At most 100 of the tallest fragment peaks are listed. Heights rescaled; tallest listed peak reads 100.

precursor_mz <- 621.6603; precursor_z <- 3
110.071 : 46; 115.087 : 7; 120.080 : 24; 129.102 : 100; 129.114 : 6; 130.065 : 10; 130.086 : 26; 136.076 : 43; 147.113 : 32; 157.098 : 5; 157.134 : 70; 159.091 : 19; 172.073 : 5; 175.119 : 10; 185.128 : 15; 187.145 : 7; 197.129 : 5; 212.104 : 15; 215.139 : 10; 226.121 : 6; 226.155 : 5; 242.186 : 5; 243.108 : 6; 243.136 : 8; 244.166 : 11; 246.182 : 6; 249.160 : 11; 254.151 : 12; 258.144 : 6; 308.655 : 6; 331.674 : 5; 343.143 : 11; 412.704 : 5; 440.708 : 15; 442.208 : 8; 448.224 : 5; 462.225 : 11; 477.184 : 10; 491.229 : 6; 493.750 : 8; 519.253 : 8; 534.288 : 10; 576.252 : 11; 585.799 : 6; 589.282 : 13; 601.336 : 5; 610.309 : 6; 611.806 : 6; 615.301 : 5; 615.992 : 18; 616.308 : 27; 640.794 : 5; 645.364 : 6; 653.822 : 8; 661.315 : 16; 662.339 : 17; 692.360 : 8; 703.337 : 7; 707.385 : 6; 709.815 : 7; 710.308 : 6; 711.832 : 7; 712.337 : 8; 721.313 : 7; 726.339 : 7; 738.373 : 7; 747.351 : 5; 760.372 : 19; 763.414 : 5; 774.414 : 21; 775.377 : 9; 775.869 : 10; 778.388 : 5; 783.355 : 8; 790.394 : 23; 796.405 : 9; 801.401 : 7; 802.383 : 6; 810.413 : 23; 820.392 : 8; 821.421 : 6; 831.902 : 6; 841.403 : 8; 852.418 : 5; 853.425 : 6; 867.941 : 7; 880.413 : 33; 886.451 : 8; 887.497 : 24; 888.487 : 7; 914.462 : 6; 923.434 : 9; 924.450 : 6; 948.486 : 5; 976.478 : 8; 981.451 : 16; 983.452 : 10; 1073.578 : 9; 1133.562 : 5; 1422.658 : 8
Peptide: VRFMQQWLETRGSPK - 99%
Formula: C83H131N25O22S; Calculated mass: 1861.9621 Da; Bonds covered: 9 of 14; Source protein: Acylphosphatase-1 (Acyp1, P56376); Protein positions: 59-73; Organism: Mus musculus; Stretches of unproven order: V1-M4, T10-R11, G12-S13
Peak annotations: 129.102 -> y1-H2O, 147.113 -> y1, 130.086 -> y1-NH3, 887.497 -> y8, 120.080 -> b2-NH3 2+, 790.394 -> b6, 810.413 -> b13 2+, 774.414 -> y7, 159.091 -> Imm-W, 615.992 -> p-NH3 3+, 662.339 -> b5, 244.166 -> y2, 534.288 -> b4, 1073.578 -> y9, 976.478 -> b7, 801.401 -> b13-H2O 2+, 738.373 -> b11 2+, 645.364 -> y6, 129.114 -> Imm-R, 948.486 -> a7, 226.155 -> y2-H2O, 157.098 -> y3-H2O 2+, 331.674 -> b5 2+

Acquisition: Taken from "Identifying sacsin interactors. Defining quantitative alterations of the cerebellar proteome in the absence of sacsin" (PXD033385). The study covers Homo sapiens and Mus musculus. Recorded for this sample: strain: C57BL/6; material: cerebellum; genotype: wild type; extract: whole tissue lysate (8 M urea); method: Orbitrap Exploris 480. Digested with trypsin. The fragmentation method was HCD.